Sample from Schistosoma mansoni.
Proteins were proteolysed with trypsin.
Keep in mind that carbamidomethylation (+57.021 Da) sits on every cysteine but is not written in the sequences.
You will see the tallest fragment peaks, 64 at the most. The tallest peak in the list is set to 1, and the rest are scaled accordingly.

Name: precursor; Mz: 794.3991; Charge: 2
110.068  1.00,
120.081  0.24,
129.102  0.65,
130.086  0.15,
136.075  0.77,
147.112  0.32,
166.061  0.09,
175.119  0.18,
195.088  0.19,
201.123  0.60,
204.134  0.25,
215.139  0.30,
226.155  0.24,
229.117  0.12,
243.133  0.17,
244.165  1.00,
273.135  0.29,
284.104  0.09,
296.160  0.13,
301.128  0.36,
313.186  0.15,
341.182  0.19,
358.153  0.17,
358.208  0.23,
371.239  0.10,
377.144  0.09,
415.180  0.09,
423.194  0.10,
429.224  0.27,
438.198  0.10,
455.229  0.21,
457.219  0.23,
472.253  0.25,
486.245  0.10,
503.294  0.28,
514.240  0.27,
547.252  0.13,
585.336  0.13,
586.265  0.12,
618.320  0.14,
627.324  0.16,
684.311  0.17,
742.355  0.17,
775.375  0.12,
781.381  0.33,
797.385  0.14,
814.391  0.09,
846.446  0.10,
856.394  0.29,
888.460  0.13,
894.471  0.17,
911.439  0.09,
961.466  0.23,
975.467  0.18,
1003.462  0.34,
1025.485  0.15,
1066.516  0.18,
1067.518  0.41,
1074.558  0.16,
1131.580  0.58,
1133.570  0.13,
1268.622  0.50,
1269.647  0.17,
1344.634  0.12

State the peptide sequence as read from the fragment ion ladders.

Precursor m/z 794.3991 at 2+ works out to 1586.784 Da neutral mass.

From a start of water plus a proton (19.018), the y ions read from the C-terminal end:
y1 147.112: +128.094 = K
y2 244.165: +97.053 = P
y3 358.208: +114.043 = N
y4 472.253: +114.045 = N
y5 585.336: +113.083 = L/I
y7 846.446: +261.110 = a gap consistent with F + N
y8 961.466: +115.020 = D
y9 1074.558: +113.092 = L/I
y10 1131.580: +57.022 = G
Whole peptide (MH+) minus the last y ion: 456.21 = residues not identified by this step

b series, read from the N-terminus, starting from a proton (1.007):
b? 457.219: +456.212 = residues not identified by this step
b? 514.240: +57.021 = G
b? 627.324: +113.084 = L/I
b? 742.355: +115.031 = D
b? 856.394: +114.039 = N
b? 1003.462: +147.068 = F
b? 1344.634: +341.172 = residues not identified by this step
Difference between MH+ less water and the last b ion: 225.15 = a gap consistent with K + P

Combined: [456.212 Da]GLDNFLNNPK. These steps give only the mass of each gap. Mass does not tell L from I, so L stands for either.

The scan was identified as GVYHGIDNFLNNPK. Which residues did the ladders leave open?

The gap of 456.212 is GVYH, calculated 456.212.
Total: 1586.784 Da calculated, 1586.784 Da from the precursor.

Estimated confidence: 99%
Annotated peaks: imm F (120.081); a2 (129.102); y1-NH3 (130.086); imm Y (136.075); y1 (147.112); int(HG) (195.088); int(ID-CO) (201.123); y2-H2O (226.155); int(ID) (229.117); y2 (244.165); int(YH-CO) (273.135); int(YH) (301.128); y3-NH3 (341.182); int(YHG) (358.153); y3 (358.208); int(DNF) (377.144); a4 (429.224); y4-NH3 (455.229); b4 (457.219); y4 (472.253); a5 (486.245); b5 (514.240); y5 (585.336); b6 (627.324); b7 (742.355); y7 (846.446); b8 (856.394); y8 (961.466); a9 (975.467); b9 (1003.462); y9 (1074.558); y10 (1131.580); b12 (1344.634)